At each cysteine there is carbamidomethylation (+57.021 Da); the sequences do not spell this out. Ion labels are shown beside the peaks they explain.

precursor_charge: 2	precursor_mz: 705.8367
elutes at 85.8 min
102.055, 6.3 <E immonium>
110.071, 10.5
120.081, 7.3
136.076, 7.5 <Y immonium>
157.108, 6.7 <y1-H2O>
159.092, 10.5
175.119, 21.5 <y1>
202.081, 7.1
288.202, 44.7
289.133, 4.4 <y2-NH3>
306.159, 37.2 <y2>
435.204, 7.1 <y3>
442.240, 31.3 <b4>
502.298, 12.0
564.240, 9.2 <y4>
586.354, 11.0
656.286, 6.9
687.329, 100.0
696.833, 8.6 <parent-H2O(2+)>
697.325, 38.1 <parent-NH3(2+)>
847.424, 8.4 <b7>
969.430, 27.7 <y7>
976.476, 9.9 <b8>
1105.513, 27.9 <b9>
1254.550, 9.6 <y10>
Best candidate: RLGDLYEEEMR
Match probability: 99%
PTMs: none | Calculated monoisotopic mass: 1409.6609 Da | Explained intensity: 55% | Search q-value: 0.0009 | Neutral mass: 1409.659 Da | Cleavage: one end was not made by the enzyme

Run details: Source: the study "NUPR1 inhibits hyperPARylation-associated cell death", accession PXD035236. Species sampled: Homo sapiens. Recorded for this sample: strain: MiaPaCa-2; material: cell lysate immunoprecipitate; genotype: Flag-NUPR1 overexpression; treatment: control (complete DMEM); time: 24 h; extract: anti-Flag immunoprecipitation. The protease here was trypsin. Data were collected with HCD fragmentation on Q Exactive Plus.